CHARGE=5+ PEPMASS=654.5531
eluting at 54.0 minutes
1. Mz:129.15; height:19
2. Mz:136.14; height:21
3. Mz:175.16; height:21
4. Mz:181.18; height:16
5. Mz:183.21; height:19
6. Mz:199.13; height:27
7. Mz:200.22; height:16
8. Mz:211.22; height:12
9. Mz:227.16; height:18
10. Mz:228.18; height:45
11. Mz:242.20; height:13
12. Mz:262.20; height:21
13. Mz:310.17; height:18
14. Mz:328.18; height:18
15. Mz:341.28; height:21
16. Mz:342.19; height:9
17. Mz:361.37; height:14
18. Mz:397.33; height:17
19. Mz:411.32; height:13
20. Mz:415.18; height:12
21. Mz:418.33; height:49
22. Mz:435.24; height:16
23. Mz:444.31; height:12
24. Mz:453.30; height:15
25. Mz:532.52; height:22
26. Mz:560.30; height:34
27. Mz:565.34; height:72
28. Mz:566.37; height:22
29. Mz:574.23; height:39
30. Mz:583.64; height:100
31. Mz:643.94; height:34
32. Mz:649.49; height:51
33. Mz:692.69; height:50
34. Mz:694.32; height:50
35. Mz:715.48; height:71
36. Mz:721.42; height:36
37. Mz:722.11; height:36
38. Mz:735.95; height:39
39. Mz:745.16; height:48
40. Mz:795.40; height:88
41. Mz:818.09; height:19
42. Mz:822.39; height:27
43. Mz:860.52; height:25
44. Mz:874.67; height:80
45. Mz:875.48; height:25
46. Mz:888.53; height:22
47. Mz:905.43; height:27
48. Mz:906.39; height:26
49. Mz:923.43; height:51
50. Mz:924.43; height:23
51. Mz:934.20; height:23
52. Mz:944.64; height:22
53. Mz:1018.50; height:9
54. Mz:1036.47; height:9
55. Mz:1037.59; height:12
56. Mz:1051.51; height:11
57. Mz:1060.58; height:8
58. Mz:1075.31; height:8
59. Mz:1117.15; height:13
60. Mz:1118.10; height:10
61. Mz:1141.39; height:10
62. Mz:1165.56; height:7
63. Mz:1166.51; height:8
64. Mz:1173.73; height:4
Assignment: IREQIARGELKPGDALPTESALQTEFGVSR
Confidence in the match: very strong
PTMs: none
Precursor mass error: +2.4 ppm
Intensity explained: 50%
Cleavages seen: 14 of 29
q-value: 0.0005
Precursor neutral mass: 3267.729 Da
Order not shown by the fragments: I1-L10, K11-L16, P17-T18
Identified fragments: 175.16 -> y1, 181.18 -> y3^2, 242.20 -> a2, 262.20 -> y2, 418.33 -> y4, 565.34 -> y5, 566.37 -> y5 iso1, 583.64 -> b16^3 or b10^2, 649.49 -> b18^3, 692.69 -> b19^3, 694.32 -> y6, 721.42 -> b20^3, 745.16 -> b21^3, 795.40 -> y7, 818.09 -> y15^2 or b15^2, 874.67 -> b16^2, 905.43 -> y8-18, 923.43 -> y8, 1018.50 -> y9-18, 1036.47 -> y9, 1117.15 -> b21^2, 1166.51 -> b10, 1173.73 -> b22^2

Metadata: Peptides were generated by digestion with trypsin. MS2 spectra: HCD, acquired on Orbitrap Fusion. Low-resolution MS/MS; allow 0.5 m/z on fragment masses.